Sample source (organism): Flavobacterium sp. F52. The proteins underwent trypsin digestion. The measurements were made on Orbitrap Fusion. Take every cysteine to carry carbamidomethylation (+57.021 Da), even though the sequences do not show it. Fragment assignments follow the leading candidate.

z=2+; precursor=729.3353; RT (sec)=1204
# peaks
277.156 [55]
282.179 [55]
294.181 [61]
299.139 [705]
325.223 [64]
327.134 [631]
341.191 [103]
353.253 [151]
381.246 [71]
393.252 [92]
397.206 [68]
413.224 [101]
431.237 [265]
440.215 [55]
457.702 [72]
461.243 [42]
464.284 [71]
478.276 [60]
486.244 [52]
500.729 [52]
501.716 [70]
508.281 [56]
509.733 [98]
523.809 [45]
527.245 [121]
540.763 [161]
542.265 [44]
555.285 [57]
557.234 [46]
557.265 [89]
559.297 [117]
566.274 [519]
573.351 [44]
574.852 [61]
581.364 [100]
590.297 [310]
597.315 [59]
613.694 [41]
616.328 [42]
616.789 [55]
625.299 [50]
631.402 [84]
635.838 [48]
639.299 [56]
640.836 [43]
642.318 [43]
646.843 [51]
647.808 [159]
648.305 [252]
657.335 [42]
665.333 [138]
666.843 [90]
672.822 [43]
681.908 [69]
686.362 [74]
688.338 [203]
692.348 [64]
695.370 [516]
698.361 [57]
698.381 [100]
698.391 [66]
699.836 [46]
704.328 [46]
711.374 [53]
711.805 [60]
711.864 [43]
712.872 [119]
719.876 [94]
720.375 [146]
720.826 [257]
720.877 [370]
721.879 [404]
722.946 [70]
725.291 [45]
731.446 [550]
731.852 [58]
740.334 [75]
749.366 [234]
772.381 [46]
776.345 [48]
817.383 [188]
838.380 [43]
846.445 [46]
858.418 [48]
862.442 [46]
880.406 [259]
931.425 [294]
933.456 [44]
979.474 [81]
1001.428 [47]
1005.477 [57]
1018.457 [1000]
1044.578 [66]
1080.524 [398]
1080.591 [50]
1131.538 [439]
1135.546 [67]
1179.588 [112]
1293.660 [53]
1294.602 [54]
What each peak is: {"277.156": "y2-NH3", "294.181": "y2", "299.139": "a2", "327.134": "b2", "431.237": "y3", "440.215": "b3", "457.702": "y7-NH3(2+)", "500.729": "y8-H2O(2+)", "509.733": "y8(2+)", "527.245": "b4", "542.265": "y4-NH3", "557.265": "y9-H2O(2+)", "559.297": "y4", "566.274": "y9(2+)", "639.299": "y10-NH3(2+)", "647.808": "y10(2+)", "648.305": "y10(2+) M+1", "688.338": "y5", "720.826": "prec-NH3(2+)", "817.383": "y6", "931.425": "y7", "1001.428": "y8-NH3", "1018.457": "y8", "1131.538": "y9", "1294.602": "y10"}
Best candidate: YYLSNEEQHFK
Chance of being right: 99%
Modifications: none
Error: -4.3 ppm